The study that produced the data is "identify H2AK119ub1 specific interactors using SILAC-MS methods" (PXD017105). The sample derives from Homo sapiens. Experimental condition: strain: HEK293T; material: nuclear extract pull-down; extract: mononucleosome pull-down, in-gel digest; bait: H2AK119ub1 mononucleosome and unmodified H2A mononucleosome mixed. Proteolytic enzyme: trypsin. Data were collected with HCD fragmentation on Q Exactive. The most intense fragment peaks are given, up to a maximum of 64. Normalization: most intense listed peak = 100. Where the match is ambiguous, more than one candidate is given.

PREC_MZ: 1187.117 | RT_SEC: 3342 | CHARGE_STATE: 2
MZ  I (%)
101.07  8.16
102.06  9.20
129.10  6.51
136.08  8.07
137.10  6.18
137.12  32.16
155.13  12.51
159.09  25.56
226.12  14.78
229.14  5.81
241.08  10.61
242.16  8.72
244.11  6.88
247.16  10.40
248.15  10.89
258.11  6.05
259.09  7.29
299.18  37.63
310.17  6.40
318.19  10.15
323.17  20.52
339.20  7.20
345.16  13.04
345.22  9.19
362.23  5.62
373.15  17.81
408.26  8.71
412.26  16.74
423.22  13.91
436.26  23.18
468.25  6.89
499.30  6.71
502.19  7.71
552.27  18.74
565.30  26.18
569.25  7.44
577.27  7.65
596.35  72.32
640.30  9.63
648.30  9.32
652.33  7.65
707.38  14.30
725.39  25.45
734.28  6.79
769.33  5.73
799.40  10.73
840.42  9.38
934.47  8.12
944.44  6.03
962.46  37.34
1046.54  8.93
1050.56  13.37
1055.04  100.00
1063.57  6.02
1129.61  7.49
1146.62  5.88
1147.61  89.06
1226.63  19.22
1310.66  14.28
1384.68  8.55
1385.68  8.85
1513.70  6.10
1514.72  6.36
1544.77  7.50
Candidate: K(+8.01)QPPQIESFYPPLDEPSIGSK(+8.01) (secure, 99%)
Modified residues: a heavy SILAC label on K1 and a heavy SILAC label on K21 | Elemental formula: C96[13C]12H165N21[15N]4O34 | Matched intensity: 70% | Backbone bonds with an ion: 14 of 20 | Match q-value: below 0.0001 | From protein: Nibrin (NBN, O60934) | Taxon: Homo sapiens | Observed mass: 2372.219 Da | Order taken from the database: K1-Q2, P4-E7, S8-F9, P12-L13
Fragment matches:
  1055.04 y19^2+
  1147.61 y11
  596.35 y6
  299.18 y3
  137.12 y1-H2O
  565.30 y11-H2O^2+
  725.39 y7
  436.26 internal PPQI
  323.17 internal QPP
  1226.63 b10
  552.27 internal PPLDE
  412.26 y4
  226.12 internal QP
  707.38 y7-H2O
  1310.66 y12
  423.22 internal PPLD
  1050.56 y10
  155.13 y1
  248.15 b2-NH3
  247.16 b2-H2O
  840.42 y8
  102.06 immonium E
  1046.54 b9-NH3
  242.16 y2
  101.07 immonium Q
  136.08 immonium Y
  652.33 internal PPQIES
  1544.77 y14
  1129.61 y11-H2O
  339.20 internal PQI
  468.25 internal PQIE
  499.30 y5
  1063.57 b9
  362.23 b3